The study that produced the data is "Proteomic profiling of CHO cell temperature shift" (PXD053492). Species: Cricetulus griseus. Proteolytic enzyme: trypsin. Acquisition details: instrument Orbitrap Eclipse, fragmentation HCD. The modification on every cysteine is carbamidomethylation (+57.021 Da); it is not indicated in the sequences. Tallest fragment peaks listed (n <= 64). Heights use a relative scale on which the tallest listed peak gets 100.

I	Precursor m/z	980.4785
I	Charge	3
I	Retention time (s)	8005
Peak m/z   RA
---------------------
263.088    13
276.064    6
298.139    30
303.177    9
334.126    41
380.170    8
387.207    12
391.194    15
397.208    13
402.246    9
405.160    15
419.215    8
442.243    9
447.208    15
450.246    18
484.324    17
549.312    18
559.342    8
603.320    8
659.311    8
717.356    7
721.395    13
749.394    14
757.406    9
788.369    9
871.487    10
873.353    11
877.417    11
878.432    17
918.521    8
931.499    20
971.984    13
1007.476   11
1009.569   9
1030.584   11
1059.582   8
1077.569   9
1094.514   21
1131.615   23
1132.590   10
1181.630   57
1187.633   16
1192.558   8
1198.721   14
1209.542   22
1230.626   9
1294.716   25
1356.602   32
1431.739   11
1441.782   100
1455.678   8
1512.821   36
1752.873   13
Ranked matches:
#1 LTALQAVTNFGAPAEVFDSEEAEVFQR, probability 0.90
PTMs: none
Formula: C131H199N33O44
Calculated monoisotopic mass: 2938.4349 Da
Mass error: -7.2 ppm
Cleavages seen: 12 of 26
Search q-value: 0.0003
Protein match: Bromodomain-containing protein 7 isoform X3 (Brd7, A0A9J7FND3)
Location: 528-554
Taxon: Cricetulus griseus
Measured neutral mass: 2938.414 Da
Residues whose order the peaks leave open: L1-F10, G11-A12, P13-E15, A22-E23, Q26-R27
Identified fragments: 298.139 (int PAE), 303.177 (y2), 397.208 (int PAEV), 450.246 (y3), 549.312 (y4), 749.394 (y6), 878.432 (y7), 1007.476 (y8), 1059.582 (b10), 1094.514 (y9), 1187.633 (b12), 1209.542 (y10), 1356.602 (y11), 1455.678 (y12)
Apparently also in the isolation window: MMAIAPNVTVMVGELVGAR, 2+, precursor 980.01. Ions: 263.088 (b2), 334.126 (b3), 402.246 (y4), 447.208 (b4), 931.499 (y9), 1131.615 (y11), 1441.782 (y14), 1512.821 (y15)